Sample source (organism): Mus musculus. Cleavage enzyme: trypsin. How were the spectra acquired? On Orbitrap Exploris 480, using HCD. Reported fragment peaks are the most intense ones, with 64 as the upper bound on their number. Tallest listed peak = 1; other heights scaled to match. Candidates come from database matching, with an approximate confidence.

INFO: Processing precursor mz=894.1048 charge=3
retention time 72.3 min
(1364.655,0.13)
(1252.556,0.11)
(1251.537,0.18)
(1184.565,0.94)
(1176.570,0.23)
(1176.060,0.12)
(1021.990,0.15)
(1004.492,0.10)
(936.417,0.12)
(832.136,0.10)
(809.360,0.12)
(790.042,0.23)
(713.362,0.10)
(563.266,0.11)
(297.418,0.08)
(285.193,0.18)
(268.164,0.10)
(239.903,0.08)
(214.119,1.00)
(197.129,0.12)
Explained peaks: y5 563.266 | y8 +QNM 936.417 | y11 +SEV 1251.537 | y12 +L 1364.655 | y17++ 1021.990 | y20++ +PVE 1184.565 | b3 +AAA 214.119 | y20-NH3++ 1176.060 | int. VP 197.129 | int. AVP 268.164 | y20-NH3++ isotope 1176.570
Match: AAAVPVEFKEHHLSEVQNMASEEK 0.90
PTMs: none
Elemental formula: C116H182N32O39S
Calculated monoisotopic mass: 2679.2963 Da
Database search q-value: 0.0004
Taxon: Mus musculus
Residues whose order the peaks leave open: P5-E7, F8-H12, S14-V16, Q17-M19, A20-K24